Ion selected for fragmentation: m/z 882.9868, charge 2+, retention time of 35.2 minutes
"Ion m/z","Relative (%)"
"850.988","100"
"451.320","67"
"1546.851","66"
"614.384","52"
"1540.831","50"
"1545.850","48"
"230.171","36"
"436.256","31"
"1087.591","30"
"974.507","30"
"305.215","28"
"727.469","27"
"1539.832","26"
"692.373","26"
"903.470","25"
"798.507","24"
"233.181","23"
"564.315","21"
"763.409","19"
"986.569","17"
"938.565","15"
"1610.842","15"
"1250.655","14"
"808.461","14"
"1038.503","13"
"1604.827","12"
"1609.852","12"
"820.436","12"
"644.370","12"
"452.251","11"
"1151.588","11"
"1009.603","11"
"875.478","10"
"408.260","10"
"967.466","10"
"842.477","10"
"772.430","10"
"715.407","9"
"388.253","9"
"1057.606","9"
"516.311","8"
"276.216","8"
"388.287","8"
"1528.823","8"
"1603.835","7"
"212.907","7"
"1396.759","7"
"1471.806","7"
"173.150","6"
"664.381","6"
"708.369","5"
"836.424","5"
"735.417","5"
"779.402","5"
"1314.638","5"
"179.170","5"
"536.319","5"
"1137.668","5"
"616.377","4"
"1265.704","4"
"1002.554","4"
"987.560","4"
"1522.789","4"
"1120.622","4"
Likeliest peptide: (+304.21)-MQQAGM(+15.99)ALYK(+304.21)
Chance of being right: 85%
Alternatives: (+304.21)-M(+15.99)QQAGMALYK(+304.21) [15%]
Too few site-determining ions to place the modification firmly.
PTMs: a TMTpro tag on the N-terminus, oxidation on M6 and a TMTpro tag on K10 | Elemental formula: C65[13C]14H131N15[15N]4O21S2 | Calculated monoisotopic mass: 1763.9559 Da | Share of listed intensity explained: 54% | Bond coverage: 9 of 9 | Protein match: N-alpha-acetyltransferase 25, NatB auxiliary subunit (NAA25, Q14CX7) | Location: 132-141 | Taxon: Homo sapiens
Explained peaks (top candidate):
intact tag 305.215
a1 408.260
b1 436.256
y1 451.320
a2 536.319
b2 564.315
y2 614.384
a3 664.381
b3 692.373
y3 727.469
a4 735.417
b4 763.409
y4 798.507
b5 820.436
p-CH4SO 2+ 850.988
b6-CH4SO 903.470
y6-CH4SO 938.565
b6 967.466
b7-CH4SO 974.507
y6 1002.554
y7-CH4SO 1009.603
b7 1038.503
b8-CH4SO 1087.591
y8-CH4SO 1137.668
b8 1151.588
b9-CH4SO 1250.655

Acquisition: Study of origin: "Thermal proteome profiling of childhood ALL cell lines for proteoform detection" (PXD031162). The sample under study is from Homo sapiens. Cells heated 3 min at 8 temperatures (41–63 °C), freeze-thaw lysis, soluble fraction digested with Lys-C/trypsin, TMTpro 16-plex labeled (two cell lines per set), HiRIEF fractionation (pI 3-10), nanoLC C18 on Q Exactive HF, DDA top5 HCD. Sample conditions: material: cells; health: childhood B cell precursor acute lymphoblastic leukemia; extract: soluble protein after heat treatment; fraction: 56. Proteins were cut into peptides with trypsin. Data were collected with HCD fragmentation on Q Exactive HF.